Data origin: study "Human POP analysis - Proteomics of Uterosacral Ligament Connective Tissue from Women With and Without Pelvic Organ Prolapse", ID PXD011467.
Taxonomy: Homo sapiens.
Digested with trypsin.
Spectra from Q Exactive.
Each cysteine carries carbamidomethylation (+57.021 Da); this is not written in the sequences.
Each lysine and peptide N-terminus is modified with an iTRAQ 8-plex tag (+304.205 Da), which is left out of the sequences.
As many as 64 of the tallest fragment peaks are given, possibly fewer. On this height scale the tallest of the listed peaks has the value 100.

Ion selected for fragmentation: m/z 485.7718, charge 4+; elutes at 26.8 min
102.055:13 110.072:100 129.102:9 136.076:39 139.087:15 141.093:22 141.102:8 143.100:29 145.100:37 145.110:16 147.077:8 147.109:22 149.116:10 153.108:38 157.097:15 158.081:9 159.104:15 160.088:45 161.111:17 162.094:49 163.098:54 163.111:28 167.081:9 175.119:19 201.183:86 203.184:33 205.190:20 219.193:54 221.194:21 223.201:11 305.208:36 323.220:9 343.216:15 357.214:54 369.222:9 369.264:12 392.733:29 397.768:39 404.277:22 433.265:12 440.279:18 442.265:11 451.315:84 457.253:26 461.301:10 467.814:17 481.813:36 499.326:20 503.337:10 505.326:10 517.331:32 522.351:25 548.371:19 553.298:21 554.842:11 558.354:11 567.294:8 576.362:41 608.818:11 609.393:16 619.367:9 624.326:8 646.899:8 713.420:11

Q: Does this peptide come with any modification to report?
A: No, none.

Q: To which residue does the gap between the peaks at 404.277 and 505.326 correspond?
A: The gap is 101.049, which matches threonine (T), residue mass 101.048.

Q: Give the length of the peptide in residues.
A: The peptide has 13 residues.

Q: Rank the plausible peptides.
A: VTAHAEGYTPSAK
Assignment confidence: confident

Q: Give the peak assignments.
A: 102.055 is E immonium, 110.072 is H immonium, 136.076 is Y immonium, 305.208 is whole tag, 357.214 is b4^2, 392.733 is b5^2, 404.277 is b1, 451.315 is y1, 457.253 is b6^2, 505.326 is b2, 522.351 is y2, 548.371 is a3, 558.354 is b3-18, 567.294 is b8^2, 576.362 is b3, 608.818 is b9-18^2, 713.420 is b4

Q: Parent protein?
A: Adipocyte enhancer-binding protein 1 (AEBP1, Q8IUX7), residues 953 to 965.